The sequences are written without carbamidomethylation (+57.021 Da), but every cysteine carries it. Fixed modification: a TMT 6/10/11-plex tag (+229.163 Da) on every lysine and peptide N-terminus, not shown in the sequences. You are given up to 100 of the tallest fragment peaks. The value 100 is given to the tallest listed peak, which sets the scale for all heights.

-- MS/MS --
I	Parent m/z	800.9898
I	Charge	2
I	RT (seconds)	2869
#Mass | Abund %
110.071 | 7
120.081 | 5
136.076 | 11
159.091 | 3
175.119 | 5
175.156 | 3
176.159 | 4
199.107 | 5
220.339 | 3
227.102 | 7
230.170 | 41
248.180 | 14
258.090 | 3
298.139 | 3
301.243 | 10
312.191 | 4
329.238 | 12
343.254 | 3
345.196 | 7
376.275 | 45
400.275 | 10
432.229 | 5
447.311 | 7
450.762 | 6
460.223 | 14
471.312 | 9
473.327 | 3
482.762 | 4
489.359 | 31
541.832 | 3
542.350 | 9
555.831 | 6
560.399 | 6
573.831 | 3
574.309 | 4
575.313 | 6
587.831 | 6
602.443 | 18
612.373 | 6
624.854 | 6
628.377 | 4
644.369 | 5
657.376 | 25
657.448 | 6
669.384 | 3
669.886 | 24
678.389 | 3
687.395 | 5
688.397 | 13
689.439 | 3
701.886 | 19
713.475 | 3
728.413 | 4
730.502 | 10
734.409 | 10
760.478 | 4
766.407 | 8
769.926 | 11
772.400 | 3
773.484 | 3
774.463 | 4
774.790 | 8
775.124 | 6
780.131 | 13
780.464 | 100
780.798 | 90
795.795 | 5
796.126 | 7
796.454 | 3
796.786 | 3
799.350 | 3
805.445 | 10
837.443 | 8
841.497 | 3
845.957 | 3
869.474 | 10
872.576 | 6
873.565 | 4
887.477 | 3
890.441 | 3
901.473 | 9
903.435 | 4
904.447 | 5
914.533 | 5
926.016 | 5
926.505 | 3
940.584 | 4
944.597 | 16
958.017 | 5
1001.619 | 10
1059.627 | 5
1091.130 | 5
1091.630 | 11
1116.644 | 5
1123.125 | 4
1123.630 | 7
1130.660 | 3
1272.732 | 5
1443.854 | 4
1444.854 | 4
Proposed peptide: VAAAN[Deamidated]ALAELAK, near certain
Modified residues: deamidation on N5; Chemical formula: C66[13C]8H127N15[15N]2O21; Theoretical neutral mass: 1599.9602 Da; Precursor mass error: +3.1 ppm; Residues whose order the peaks leave open: none
Explained peaks:
230.170	intact tag
301.243	a1
329.238	b1
376.275	y1
400.275	b2
447.311	y2
471.312	b3
542.350	b4
560.399	y3
657.376	b5
689.439	y4
728.413	b6
760.478	y5
841.497	b7
873.565	y6
944.597	y7
1059.627	y8
1130.660	y9
1272.732	y11

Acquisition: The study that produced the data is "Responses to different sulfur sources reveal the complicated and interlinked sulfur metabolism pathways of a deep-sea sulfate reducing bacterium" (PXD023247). The sample is from Oceanidesulfovibrio marinus. Experimental condition: run type: fraction series; strain: CS1; material: cells. The digestion used trypsin. Instrument = Q Exactive Plus; fragmentation = HCD.